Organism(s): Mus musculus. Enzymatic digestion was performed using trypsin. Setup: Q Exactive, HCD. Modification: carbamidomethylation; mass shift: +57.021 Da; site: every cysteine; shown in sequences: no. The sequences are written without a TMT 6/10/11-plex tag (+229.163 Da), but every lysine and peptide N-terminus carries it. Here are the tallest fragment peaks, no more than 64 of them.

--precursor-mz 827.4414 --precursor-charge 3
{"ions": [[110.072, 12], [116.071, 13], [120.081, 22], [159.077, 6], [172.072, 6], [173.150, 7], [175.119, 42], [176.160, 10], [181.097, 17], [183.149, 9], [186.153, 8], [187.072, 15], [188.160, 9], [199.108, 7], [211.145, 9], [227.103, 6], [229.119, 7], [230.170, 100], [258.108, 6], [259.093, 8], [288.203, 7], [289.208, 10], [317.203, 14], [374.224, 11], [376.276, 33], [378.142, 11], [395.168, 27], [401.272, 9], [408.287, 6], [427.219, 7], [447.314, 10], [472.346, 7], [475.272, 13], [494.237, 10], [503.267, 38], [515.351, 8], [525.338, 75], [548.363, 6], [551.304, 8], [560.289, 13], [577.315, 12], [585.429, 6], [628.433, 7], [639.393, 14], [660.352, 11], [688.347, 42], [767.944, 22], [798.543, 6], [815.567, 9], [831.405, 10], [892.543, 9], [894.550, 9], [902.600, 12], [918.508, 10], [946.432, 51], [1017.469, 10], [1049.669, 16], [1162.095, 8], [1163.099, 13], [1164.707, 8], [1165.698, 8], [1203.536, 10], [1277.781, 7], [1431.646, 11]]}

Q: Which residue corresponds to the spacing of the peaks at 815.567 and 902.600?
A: They sit 87.033 apart, and that matches serine (S) (residue mass 87.032).

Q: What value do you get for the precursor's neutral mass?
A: 2479.302 Da, the result of (m/z minus 1.00728) times 3.

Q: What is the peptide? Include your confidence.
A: SGEGQE(me)DAGELDFSGLLKR [very likely]

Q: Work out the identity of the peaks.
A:
230.17: cleaved tag
525.34: y7++
946.43: b7
688.35: b5
175.12: y1
503.27: b3
120.08: imm. F
767.94: y12++
1049.67: y7
187.07: internal GE
317.20: b1
639.39: y9++
475.27: a3
560.29: b4
902.60: y6
374.22: b2
660.35: a5
1431.65: b12
831.41: b6
1203.54: b10
1017.47: b8
289.21: a1
815.57: y5
259.09: internal E(me)D
515.35: y2-NH3
628.43: y3-NH3
1277.78: y9
229.12: internal LD
408.29: y5++
258.11: internal AGE
798.54: y5-NH3
159.08: internal GE-CO